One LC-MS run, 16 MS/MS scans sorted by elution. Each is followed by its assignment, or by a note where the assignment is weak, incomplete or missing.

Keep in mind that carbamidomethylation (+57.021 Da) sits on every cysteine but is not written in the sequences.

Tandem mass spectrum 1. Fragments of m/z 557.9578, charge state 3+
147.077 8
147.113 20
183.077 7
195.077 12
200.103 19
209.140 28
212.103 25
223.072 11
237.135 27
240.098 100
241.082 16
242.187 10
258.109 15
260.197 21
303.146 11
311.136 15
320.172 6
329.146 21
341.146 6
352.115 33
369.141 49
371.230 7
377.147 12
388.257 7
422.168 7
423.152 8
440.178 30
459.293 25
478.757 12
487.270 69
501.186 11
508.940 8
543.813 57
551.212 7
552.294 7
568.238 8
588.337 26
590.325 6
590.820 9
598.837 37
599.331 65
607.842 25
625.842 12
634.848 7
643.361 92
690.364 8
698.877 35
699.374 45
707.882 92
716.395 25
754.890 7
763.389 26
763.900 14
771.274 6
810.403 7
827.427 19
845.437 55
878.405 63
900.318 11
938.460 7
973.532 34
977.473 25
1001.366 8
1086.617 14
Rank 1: EQEAQIKEQEAQIK
Est. probability: 0.99
Assignments: 240.098 is b2-18; 707.882 is y12^2+; 643.361 is y11^2+; 487.270 is y8^2+; 599.331 is y10-17^2+; 543.813 is y9^2+; 845.437 is y7; 369.141 is b3-18; 699.374 is y6-17; 598.837 is y10-18^2+; 698.877 is y12-18^2+; 973.532 is y8; 440.178 is b4-18; 588.337 is y5; 607.842 is y10^2+; 459.293 is y4; 716.395 is y6; 329.146 is internal QEA; 260.197 is y2; 147.113 is y1; 827.427 is b7; 200.103 is internal AQ; 241.082 is b2-17; 311.136 is internal QEA-18; 258.109 is b2; 1086.617 is y9; 478.757 is y8-17^2+; 242.187 is y2-18; 568.238 is b5-18; 938.460 is b8-18; 371.230 is y3-17; 810.403 is b7-17; 634.848 is y11-17^2+; 388.257 is y3

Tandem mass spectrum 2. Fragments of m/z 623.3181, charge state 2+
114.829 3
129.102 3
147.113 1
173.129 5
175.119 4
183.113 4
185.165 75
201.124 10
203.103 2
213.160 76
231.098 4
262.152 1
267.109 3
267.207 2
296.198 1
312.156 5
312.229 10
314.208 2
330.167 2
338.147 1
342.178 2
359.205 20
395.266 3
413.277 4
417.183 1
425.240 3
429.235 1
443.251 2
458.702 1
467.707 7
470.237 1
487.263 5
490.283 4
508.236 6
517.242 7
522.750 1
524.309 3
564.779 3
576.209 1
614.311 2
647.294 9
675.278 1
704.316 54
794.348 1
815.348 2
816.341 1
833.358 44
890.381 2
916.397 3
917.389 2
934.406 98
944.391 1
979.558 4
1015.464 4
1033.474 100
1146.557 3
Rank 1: VIVTEGCQPSR
Est. probability: 0.99
Assignments: 1033.474 is y9; 934.406 is y8; 213.160 is b2; 185.165 is a2; 704.316 is y6; 833.358 is y7; 359.205 is y3; 312.229 is b3; 201.124 is internal VT; 647.294 is y5; 467.707 is y8^2+; 517.242 is y9^2+; 508.236 is y9-18^2+; 173.129 is internal VT-28; 487.263 is y4; 312.156 is internal VTE-18; 175.119 is y1; 1015.464 is y9-18; 413.277 is b4; 183.113 is internal VT-18; 231.098 is internal TE; 395.266 is b4-18; 1146.557 is y10; 916.397 is y8-18; 564.779 is y10-18^2+; 524.309 is b5-18; 330.167 is internal VTE; 342.178 is y3-17; 314.208 is internal IVT; 815.348 is y7-18; 203.103 is internal TE-28; 443.251 is internal IVTE; 614.311 is parent-18^2+; 470.237 is y4-17; 458.702 is y8-18^2+; 262.152 is y2; 296.198 is internal IVT-18; 417.183 is y7^2+

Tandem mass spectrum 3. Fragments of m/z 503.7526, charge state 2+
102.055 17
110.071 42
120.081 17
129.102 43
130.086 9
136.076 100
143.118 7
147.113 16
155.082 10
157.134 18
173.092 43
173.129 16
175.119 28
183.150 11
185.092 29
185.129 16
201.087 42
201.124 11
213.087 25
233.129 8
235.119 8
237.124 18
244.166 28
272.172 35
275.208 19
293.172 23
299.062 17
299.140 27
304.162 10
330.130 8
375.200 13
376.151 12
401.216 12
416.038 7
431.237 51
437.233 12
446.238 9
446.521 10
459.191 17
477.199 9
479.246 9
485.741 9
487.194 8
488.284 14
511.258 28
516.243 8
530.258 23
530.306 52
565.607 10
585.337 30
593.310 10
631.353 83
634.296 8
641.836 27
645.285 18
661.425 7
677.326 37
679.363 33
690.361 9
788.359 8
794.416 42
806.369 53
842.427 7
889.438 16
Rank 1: DPYTVGQAR
Est. probability: 0.99
Assignments: 136.076 is imm Y; 631.353 is y6; 530.306 is y5; 431.237 is y4; 794.416 is y7; 185.092 is a2; 175.119 is y1; 213.087 is b2; 459.191 is b4-18; 376.151 is b3; 437.233 is y8-18^2+; 477.199 is b4; 446.238 is y8^2+

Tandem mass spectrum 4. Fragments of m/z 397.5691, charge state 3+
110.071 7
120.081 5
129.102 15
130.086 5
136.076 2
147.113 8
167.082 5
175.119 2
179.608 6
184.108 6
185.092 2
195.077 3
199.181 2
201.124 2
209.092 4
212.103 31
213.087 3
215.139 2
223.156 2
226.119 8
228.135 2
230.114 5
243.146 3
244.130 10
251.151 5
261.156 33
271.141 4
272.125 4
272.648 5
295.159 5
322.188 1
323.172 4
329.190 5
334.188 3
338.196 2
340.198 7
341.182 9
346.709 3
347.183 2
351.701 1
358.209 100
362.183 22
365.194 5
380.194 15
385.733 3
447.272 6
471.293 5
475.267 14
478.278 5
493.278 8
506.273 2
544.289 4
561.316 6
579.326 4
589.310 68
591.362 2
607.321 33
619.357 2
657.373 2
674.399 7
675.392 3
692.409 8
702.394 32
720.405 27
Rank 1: ELHINIIPNK
Est. probability: 0.50
Competing matches: ELHINLIPNK (0.50)
Mass alone cannot separate the I and L versions.
Assignments (top candidate): 358.209 is y3; 589.310 is b5-18; 607.321 is b5; 261.156 is y2; 702.394 is b6-18; 212.103 is internal PN; 720.405 is b6; 362.183 is b3-18; 380.194 is b3; 129.102 is y1-18; 475.267 is b4-18; 244.130 is y2-17; 341.182 is y3-17; 147.113 is y1; 493.278 is b4; 692.409 is a6; 340.198 is y3-18; 110.071 is imm H; 184.108 is internal PN-28; 179.608 is y3^2+; 295.159 is b5-18^2+; 365.194 is internal HIN; 478.278 is internal LHIN; 471.293 is y4; 251.151 is internal LH; 130.086 is y1-17; 579.326 is a5; 243.146 is y2-18; 228.135 is internal IN; 223.156 is internal LH-28; 215.139 is a2; 351.701 is b6-18^2+

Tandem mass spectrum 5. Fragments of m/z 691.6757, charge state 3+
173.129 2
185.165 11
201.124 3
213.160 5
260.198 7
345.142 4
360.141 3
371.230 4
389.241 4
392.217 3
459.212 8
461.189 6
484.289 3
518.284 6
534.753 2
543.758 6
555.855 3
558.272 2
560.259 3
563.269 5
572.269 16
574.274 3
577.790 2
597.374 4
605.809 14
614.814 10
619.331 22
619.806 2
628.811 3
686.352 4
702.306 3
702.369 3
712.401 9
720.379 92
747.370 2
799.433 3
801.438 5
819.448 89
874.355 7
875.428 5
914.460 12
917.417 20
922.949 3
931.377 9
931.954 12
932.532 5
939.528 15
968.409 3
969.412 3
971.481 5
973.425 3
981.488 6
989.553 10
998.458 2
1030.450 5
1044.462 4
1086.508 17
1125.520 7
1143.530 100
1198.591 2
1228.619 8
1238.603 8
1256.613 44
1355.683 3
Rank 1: AYLQEAAQPALPEACSTPR
Est. probability: 0.60
Assignments: 917.417 is y8; 459.212 is y8^2+; 875.428 is b8; 747.370 is b7; 1198.591 is y11
Likely also present: IVDRIDSDGDGLVTTEELK [z=3] - 213.160 is b2; 260.198 is y2; 389.241 is y3; 484.289 is b4; 518.284 is y4; 597.374 is b5; 619.331 is y5; 712.401 is b6; 720.379 is y6; 799.433 is b7; 819.448 is y7; 914.460 is b8; 932.532 is y8; 971.481 is b9; 989.553 is y9; 1086.508 is b10; 1143.530 is b11; 1256.613 is b12; 1355.683 is b13

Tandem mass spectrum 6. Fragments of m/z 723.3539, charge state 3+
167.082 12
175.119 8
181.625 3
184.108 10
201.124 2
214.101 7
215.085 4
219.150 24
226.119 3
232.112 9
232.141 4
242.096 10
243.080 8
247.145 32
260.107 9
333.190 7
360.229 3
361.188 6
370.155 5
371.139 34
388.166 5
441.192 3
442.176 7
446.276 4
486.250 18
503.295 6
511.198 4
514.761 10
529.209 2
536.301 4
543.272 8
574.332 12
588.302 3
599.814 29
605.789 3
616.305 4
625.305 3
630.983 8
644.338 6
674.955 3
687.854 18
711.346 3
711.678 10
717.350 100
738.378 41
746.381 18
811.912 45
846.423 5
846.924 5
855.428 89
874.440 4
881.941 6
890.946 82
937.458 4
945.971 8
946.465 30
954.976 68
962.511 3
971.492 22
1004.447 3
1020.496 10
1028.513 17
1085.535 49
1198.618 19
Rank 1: QMQASFTSSEQELEQLRR
Est. probability: 0.99
Assignments: 717.350 is parent-18^3+; 855.428 is y14^2+; 890.946 is y15^2+; 954.976 is y16^2+; 811.912 is y13^2+; 738.378 is y12^2+; 371.139 is b3-17; 946.465 is y16-17^2+; 687.854 is y11^2+; 242.096 is b2-18; 1020.496 is y17^2+; 260.107 is b2; 232.112 is a2; 243.080 is b2-17; 945.971 is y16-18^2+; 175.119 is y1; 442.176 is b4-17; 644.338 is y10^2+; 881.941 is y15-18^2+; 846.924 is y14-18^2+ M+1; 370.155 is b3-18; 388.166 is b3; 846.423 is y14-18^2+; 536.301 is y8^2+; 441.192 is b4-18; 529.209 is b5-17

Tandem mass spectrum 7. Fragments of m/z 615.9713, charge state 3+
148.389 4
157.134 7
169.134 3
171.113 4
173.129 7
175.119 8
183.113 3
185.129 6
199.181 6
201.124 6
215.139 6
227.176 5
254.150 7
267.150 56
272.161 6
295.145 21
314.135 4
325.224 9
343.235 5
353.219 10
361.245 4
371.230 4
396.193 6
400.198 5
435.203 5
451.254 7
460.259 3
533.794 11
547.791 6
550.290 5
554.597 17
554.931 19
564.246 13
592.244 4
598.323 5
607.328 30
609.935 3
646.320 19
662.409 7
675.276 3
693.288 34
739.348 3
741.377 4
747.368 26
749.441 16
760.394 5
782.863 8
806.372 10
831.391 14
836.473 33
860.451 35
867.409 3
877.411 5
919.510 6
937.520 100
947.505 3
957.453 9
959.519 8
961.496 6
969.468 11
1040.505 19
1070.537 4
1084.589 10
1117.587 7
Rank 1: IAPSEMFLSETDKYSK
Est. probability: 0.90
Assignments: 554.931 is y14^3+ M+1; 554.597 is y14^3+; 831.391 is y14^2+; 957.453 is y8; 782.863 is y13^2+; 157.134 is a2; 254.150 is y4-18^2+; 185.129 is b2; 1070.537 is y9; 741.377 is y6; 739.348 is y12^2+

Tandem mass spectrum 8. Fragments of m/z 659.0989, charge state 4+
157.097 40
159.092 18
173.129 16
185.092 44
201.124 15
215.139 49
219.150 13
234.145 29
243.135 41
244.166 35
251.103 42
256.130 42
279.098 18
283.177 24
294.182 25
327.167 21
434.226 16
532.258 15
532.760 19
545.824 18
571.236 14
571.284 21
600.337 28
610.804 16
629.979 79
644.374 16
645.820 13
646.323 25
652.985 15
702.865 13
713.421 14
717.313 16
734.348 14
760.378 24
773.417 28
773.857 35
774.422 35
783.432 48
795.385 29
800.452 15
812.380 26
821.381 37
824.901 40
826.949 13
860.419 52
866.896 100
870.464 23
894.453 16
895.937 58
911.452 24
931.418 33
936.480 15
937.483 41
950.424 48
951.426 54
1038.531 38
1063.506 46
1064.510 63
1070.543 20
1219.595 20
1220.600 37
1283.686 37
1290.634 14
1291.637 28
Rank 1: FKMPSFGVSSPGKPTVDASLDVAAPK
Est. probability: 0.90
Assignments: 783.432 is y16^2+; 1283.686 is y13; 244.166 is y2; 774.422 is y16-18^2+; 795.385 is b7; 600.337 is y6; 870.464 is y18^2+; 894.453 is b8; 800.452 is y8; 713.421 is y7; 826.949 is y17^2+
Likely also present: SPAAEDIAGVLESYHAESK [z=3] - 185.092 is b2; 234.145 is y2; 256.130 is b3; 327.167 is b4; 434.226 is y4; 571.236 is b6; 571.284 is y5; 734.348 is y6; 812.380 is b9; 821.381 is y7; 911.452 is b10; 950.424 is y8; 1063.506 is y9; 1219.595 is y11; 1290.634 is y12

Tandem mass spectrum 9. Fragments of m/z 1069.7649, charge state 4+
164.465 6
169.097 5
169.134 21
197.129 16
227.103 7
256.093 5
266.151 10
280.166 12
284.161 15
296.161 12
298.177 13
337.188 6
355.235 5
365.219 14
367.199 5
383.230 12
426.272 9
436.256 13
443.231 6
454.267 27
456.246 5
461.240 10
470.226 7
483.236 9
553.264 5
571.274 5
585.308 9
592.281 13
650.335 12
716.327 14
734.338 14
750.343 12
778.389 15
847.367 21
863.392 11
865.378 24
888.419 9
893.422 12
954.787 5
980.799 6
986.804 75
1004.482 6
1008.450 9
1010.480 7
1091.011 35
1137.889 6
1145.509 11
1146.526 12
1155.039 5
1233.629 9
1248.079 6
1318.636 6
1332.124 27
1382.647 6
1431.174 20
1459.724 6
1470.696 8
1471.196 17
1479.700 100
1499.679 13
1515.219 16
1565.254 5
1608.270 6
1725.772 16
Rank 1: GSEPVTYMPVSVAPPTPAWQPETKPEPAWHDQDETSSVK
Est. probability: 0.99
Assignments: 1479.700 is y26^2+; 986.804 is y26^3+; 1091.011 is y19^2+; 454.267 is internal PVSVA; 1332.124 is y23^2+; 865.378 is b8; 847.367 is b8-18; 169.134 is internal PV-28; 1431.174 is y25^2+; 1471.196 is y26-17^2+; 1725.772 is y15; 1515.219 is y27^2+; 197.129 is internal PV; 284.161 is internal PVS; 734.338 is b7; 716.327 is b7-18; 365.219 is internal VAPP; 592.281 is internal PVTYM; 1499.679 is y13; 298.177 is internal PVT; 296.161 is internal PPT; 1146.526 is y20-17^2+; 650.335 is y6; 280.166 is internal PVT-18; 383.230 is internal PVSV; 893.422 is y8; 750.343 is y13^2+; 863.392 is y15^2+; 1145.509 is y10; 461.240 is internal PVTY; 266.151 is internal APP; 483.236 is internal PAWQ; 888.419 is y23^3+; 1008.450 is y9; 1470.696 is y26-18^2+; 470.226 is b5; 227.103 is internal EP; 1010.480 is y27^3+; 1318.636 is b13; 1137.889 is y31^3+; 1608.270 is y29^2+; 1248.079 is y21^2+; 1382.647 is y24^2+; 367.199 is internal APPT; 456.246 is internal PETK; 553.264 is b6-18; 256.093 is b3-18; 571.274 is b6; 1155.039 is y20^2+; 169.097 is internal AP

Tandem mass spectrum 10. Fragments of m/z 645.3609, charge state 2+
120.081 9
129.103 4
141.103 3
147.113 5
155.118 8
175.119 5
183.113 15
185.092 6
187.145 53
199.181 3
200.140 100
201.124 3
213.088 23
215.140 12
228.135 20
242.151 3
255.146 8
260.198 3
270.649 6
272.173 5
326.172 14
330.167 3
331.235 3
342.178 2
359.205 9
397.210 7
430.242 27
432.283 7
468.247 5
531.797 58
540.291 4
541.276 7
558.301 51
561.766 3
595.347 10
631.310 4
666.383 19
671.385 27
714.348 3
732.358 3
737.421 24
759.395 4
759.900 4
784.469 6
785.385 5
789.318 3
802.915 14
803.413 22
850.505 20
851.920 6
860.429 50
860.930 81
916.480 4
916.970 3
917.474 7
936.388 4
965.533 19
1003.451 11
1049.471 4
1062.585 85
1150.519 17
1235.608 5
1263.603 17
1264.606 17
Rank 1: NLPDLAAYTALK
Est. probability: 0.99
Assignments: 200.140 is a2; 1062.585 is y10; 531.797 is y10^2+; 737.421 is y7; 850.505 is y8; 228.135 is b2; 666.383 is y6; 965.533 is y9; 326.172 is internal LPD; 595.347 is y5; 432.283 is y4; 397.210 is internal PDLA; 147.113 is y1; 468.247 is internal PDLAA; 129.103 is y1-18; 631.310 is internal PDLAAY; 260.198 is y2; 331.235 is y3
Likely also present: TLDSWRDEFLIQASPR [z=3] - 175.119 is y1; 215.140 is b2; 272.173 is y2; 330.167 is b3; 359.205 is y3; 430.242 is y4; 558.301 is y5; 671.385 is y6; 784.469 is y7; 1003.451 is b8; 1150.519 is b9; 1263.603 is b10

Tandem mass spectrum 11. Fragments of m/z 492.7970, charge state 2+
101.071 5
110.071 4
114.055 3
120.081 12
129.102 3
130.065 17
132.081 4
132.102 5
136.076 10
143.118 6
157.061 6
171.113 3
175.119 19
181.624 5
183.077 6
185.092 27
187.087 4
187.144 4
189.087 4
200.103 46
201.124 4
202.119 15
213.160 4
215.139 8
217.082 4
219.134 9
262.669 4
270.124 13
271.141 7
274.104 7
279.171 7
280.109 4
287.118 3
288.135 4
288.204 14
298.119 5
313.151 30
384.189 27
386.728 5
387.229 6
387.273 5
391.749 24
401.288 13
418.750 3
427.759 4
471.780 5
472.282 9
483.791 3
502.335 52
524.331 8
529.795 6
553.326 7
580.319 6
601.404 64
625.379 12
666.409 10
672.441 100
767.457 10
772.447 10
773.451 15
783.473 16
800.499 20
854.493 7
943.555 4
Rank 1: (+42.01)-AAQAVTLLR
Est. probability: 0.99
Assignments: 672.441 is y6; 601.404 is y5; 502.335 is y4; 200.103 is internal AQ; 313.151 is b3; 185.092 is b2; 384.189 is b4; 391.749 is y7-18^2+; 800.499 is y7; 175.119 is y1; 783.473 is y7-17; 288.204 is y2; 401.288 is y3; 215.139 is internal TL; 271.141 is internal AQA; 143.118 is internal AV-28; 101.071 is imm Q; 427.759 is y8-17^2+; 201.124 is internal VT; 187.144 is internal TL-28; 171.113 is internal AV; 483.791 is parent-18^2+; 114.055 is b1
Likely also present: EWTDGLFTHVLR [z=3] - 387.273 is y3; 524.331 is y4; 625.379 is y5; 772.447 is y6

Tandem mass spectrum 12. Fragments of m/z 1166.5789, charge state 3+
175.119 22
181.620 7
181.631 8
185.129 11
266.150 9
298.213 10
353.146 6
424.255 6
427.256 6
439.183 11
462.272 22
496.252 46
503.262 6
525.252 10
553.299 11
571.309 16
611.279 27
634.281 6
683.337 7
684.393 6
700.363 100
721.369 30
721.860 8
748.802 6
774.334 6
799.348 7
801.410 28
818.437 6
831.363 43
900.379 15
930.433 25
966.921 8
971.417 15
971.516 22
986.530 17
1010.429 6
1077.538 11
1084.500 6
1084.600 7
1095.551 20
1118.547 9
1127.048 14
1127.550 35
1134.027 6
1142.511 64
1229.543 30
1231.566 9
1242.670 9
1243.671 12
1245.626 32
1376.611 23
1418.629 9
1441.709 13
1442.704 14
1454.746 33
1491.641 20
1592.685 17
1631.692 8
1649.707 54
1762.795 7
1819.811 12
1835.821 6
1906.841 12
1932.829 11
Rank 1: GAMPPAPVPTGTPAPPGPATMM(+15.99)PDGTLGLTPPTTER
Est. probability: 0.50
Competing matches: GAMPPAPVPTGTPAPPGPATM(+15.99)MPDGTLGLTPPTTER (0.40)
Too few site-determining ions to place the modification firmly.
Assignments (top candidate): 700.363 is y6; 1127.550 is y22^2+ M+1; 1454.746 is y14; 1245.626 is b14; 721.369 is b8; 801.410 is y7; 971.516 is y9; 462.272 is internal PPAPV; 175.119 is y1; 1127.048 is y22^2+; 1243.671 is y12 M+1; 553.299 is internal PVPTGT; 1077.538 is b12; 525.252 is b6; 1242.670 is y12; 266.150 is internal PPA; 1084.600 is y10; 683.337 is y6-17

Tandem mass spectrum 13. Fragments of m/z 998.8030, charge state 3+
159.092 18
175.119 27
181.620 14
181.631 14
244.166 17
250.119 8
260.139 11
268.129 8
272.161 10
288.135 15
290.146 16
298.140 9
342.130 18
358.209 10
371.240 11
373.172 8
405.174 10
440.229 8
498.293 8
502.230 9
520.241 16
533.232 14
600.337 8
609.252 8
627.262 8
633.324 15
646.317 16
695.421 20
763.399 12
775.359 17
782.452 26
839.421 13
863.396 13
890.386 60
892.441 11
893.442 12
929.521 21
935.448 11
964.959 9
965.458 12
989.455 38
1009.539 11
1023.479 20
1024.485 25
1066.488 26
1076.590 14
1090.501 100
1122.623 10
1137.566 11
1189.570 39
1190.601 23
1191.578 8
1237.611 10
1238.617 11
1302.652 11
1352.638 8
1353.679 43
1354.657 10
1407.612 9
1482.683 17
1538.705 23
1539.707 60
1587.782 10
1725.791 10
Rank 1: DSIGFISSQMPEDPSTLVTVDEIQDDR
Est. probability: 0.99
Assignments: 1090.501 is y9; 890.386 is y7; 1189.570 is y10; 989.455 is y8; 175.119 is y1; 1066.488 is b10; 342.130 is internal PED; 775.359 is y6; 520.241 is b5; 290.146 is y2; 646.317 is y5; 633.324 is b6; 533.232 is y4; 965.458 is y17^2+ M+1; 935.448 is b9; 1302.652 is y11; 405.174 is y3; 1587.782 is y14; 502.230 is b5-18; 964.959 is y17^2+; 298.140 is b3-18; 1407.612 is b13; 627.262 is internal PEDPST; 498.293 is internal PSTLV; 373.172 is b4
Likely also present: GITWGEDTLMEYLENPK [z=2] - 244.166 is y2; 272.161 is b3; 358.209 is y3; 600.337 is y5; 763.399 is y6; 892.441 is y7; 1023.479 is y8; 1237.611 is y10; 1352.638 is y11; 1538.705 is y13

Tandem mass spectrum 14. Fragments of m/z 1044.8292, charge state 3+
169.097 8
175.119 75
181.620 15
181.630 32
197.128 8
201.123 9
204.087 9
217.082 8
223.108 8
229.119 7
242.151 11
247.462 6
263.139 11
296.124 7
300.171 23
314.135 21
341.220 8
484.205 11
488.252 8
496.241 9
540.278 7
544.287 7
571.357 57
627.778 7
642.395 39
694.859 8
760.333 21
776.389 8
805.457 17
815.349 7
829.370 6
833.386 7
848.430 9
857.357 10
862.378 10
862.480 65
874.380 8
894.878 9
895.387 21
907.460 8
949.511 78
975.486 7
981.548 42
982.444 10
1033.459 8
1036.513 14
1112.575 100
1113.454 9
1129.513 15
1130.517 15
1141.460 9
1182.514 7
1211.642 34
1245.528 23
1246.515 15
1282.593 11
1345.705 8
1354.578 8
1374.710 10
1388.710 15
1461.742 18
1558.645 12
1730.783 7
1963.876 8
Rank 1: LWMDDVNEQNPTDISYVYSGYAPLSVR
Est. probability: 0.99
Assignments: 1112.575 is y10; 949.511 is y9; 175.119 is y1; 862.480 is y8; 571.357 is y5; 642.395 is y6; 1211.642 is y11; 1245.528 is b10; 300.171 is b2; 760.333 is b6; 314.135 is internal PTD; 1461.742 is y13; 805.457 is y7; 1558.645 is b13; 263.139 is internal YV; 1374.710 is y12; 857.357 is b7-17; 201.123 is internal IS; 169.097 is internal AP; 874.380 is b7; 217.082 is internal TD; 296.124 is internal PTD-18; 229.119 is internal DI

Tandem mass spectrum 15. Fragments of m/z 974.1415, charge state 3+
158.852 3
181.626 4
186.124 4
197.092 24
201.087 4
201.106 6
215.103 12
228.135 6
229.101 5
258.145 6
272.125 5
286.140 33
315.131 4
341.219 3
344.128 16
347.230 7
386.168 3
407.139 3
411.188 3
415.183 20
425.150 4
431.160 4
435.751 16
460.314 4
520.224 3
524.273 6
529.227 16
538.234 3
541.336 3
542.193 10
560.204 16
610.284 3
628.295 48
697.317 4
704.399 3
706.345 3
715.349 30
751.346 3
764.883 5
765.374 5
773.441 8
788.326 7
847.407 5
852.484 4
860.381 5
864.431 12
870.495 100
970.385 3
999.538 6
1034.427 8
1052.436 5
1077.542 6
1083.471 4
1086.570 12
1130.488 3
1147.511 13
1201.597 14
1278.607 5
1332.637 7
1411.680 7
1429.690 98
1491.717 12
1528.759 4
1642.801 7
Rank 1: (+42.01)-TAAENVCYTLINVPMDSEPPSEISLK
Est. probability: 0.99
Assignments: 870.495 is y8; 1429.690 is y13; 628.295 is b6; 286.140 is b3; 715.349 is y13^2+; 197.092 is b2-18; 415.183 is b4; 560.204 is internal PMDSE; 344.128 is internal PMD; 435.751 is y8^2+; 529.227 is b5; 1201.597 is y11; 1147.511 is b10-18; 1491.717 is b13; 1086.570 is y10; 215.103 is b2; 773.441 is y7; 1034.427 is b9-18; 347.230 is y3; 1642.801 is y15; 1332.637 is y12; 788.326 is b7; 1411.680 is y13-18; 201.106 is internal PM-28; 999.538 is y9; 228.135 is internal IN; 258.145 is a3; 524.273 is internal PPSEI; 1052.436 is b9; 229.101 is internal PM; 272.125 is internal AAE; 764.883 is y14^2+; 1278.607 is b11; 431.160 is internal PMDS; 460.314 is y4; 201.087 is internal AE; 1528.759 is y14; 315.131 is internal AEN; 425.150 is internal CYT; 852.484 is y8-18; 341.219 is internal LIN; 386.168 is internal AAEN; 411.188 is internal SEPP; 538.234 is internal CYTL; 610.284 is b6-18; 706.345 is y13-18^2+; 407.139 is internal CYT-18

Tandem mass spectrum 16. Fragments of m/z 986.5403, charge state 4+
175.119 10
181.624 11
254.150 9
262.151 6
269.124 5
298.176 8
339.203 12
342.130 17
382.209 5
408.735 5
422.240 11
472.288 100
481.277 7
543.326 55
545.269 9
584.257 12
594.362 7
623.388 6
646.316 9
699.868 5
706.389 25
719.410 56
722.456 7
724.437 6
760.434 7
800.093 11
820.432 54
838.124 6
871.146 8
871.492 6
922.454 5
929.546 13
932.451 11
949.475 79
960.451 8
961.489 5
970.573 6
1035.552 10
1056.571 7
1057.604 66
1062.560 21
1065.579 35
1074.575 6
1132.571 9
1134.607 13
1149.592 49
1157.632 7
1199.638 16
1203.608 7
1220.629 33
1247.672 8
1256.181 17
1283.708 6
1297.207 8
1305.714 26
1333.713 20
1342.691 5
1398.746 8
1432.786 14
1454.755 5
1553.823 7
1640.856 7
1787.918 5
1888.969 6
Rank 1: TPVPPAGVPLQPEDLEFTKLPNGLVIASLENYAPLSR
Est. probability: 0.99
Assignments: 472.288 is y4; 949.475 is y8; 1057.604 is b11; 719.410 is b8; 543.326 is y5; 820.432 is y7; 1149.592 is y10; 1065.579 is b20^2+; 1220.629 is y11; 1305.714 is b25^2+; 706.389 is y6; 1062.560 is y9; 1333.713 is y12; 1256.181 is b24^2+; 342.130 is internal PED; 1199.638 is b23^2+; 1432.786 is y13; 929.546 is b10; 584.257 is internal PEDLE; 339.203 is internal PLQ; 932.451 is y8-17; 422.240 is internal PPAGV; 175.119 is y1; 1132.571 is y10-17; 254.150 is internal GVP; 298.176 is b3; 1247.672 is b24-17^2+; 1297.207 is b25-17^2+; 594.362 is internal PNGLVI; 481.277 is internal PNGLV; 1056.571 is b20-18^2+; 1203.608 is y11-17; 1640.856 is b16; 1888.969 is b18; 262.151 is y2; 1283.708 is b13; 269.124 is internal PNG; 1787.918 is b17; 382.209 is internal LPNG

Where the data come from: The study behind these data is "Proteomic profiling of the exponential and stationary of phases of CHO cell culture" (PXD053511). The sample was obtained from Cricetulus griseus. Sample conditions: strain: CHO-K1GS (non-antibody producing); material: cell pellet; medium: CD FortiCHO with 4 mM L-glutamine; treatment: cycloheximide before harvest; dose: 100 µg/ml for 5 min; time: 96 h (exponential phase). The proteins had been digested by trypsin. Tandem mass spectra were obtained on Orbitrap Eclipse by means of HCD fragmentation.